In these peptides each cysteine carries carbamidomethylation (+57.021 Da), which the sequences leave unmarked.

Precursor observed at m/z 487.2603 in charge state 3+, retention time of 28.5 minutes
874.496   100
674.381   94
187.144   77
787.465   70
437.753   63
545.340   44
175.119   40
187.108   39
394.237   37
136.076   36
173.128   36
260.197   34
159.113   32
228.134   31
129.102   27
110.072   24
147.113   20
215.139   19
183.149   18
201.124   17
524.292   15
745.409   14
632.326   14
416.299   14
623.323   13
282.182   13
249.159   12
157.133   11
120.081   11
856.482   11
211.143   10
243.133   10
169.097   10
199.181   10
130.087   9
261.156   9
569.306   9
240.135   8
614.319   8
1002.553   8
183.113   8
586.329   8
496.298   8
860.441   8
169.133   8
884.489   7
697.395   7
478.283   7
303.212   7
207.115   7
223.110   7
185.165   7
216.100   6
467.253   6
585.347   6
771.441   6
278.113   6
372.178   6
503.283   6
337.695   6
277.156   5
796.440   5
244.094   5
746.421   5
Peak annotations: 147.113 (y_1), 260.197 (y_2), 503.283 (y_4), 632.326 (y_5), 745.409 (y_6), 1002.553 (y_8), 623.323 (y_10(2+)), 215.139 (b_2), 586.329 (b_5), 129.102 (y_1-H2O), 130.087 (y_1-NH3), 614.319 (y_5-H2O), 187.144 (a_2)
First choice: TLNEKEIEENLK
How sure: almost certain, 99%
PTMs: none
Mass error: +1.7 ppm
Matched intensity: 21%
Bonds covered: 8 of 11
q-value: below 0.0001
From protein: Arylamine N-acetyltransferase 1 (NAT1, Q1JPA6)

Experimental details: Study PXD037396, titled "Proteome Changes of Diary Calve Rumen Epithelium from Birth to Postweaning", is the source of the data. The sample was taken from Bos taurus. The sample: strain: Holstein; material: rumen epithelium. Enzyme: trypsin. Spectra were acquired by HCD fragmentation; the instrument was Q Exactive HF.